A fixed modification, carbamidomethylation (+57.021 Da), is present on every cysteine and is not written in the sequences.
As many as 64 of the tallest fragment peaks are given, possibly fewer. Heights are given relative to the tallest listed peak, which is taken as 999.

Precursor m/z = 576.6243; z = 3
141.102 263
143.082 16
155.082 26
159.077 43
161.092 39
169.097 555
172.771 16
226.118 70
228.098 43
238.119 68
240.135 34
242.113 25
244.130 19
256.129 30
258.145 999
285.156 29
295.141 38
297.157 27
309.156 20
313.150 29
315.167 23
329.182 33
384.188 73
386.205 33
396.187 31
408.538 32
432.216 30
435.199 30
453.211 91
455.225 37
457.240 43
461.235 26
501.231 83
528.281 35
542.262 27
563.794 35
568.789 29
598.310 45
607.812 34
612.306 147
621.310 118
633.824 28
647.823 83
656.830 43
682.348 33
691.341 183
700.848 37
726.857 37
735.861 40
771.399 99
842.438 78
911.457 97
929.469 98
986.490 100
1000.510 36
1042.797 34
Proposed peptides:
1) ADKADKAAASGPASASAPAA (0.99)
Elemental formula: C71H118N22O28; Calculated monoisotopic mass: 1726.8486 Da; Error: +1.4 ppm; Intensity explained: 78%; Bond coverage: 12 of 19; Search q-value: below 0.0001; Neutral mass: 1726.851 Da; Residues whose order the peaks leave open: A1-K3, K6-A8, P12-S14
Annotation: 258.145: y3, 169.097: int PA, 141.102: int PA-CO, 691.341: b16-H2O(2+), 621.310: b14(2+), 986.490: b11, 771.399: b8, 929.469: b10, 911.457: b10-H2O, 501.231: b5, 647.823: b15-H2O(2+), 842.438: b9, 226.118: int GPA, 238.119: int PAS-H2O, 656.830: b15(2+), 159.077: a2, 735.861: b17(2+), 161.092: y2, 726.857: b17-H2O(2+), 240.135: y3-H2O, 329.182: y4, 682.348: b7-H2O, 386.205: b4, 256.129: int PAS, 568.789: b13-H2O(2+), 313.150: int ASGP, 297.157: b3-H2O, 155.082: int GP, 242.113: b5-H2O(2+), 315.167: b3, 244.130: int DK, 143.082: y2-H2O

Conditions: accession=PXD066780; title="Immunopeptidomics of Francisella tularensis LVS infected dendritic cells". Digestion protocol: none (no protease). Measurements were performed with Q Exactive as the instrument.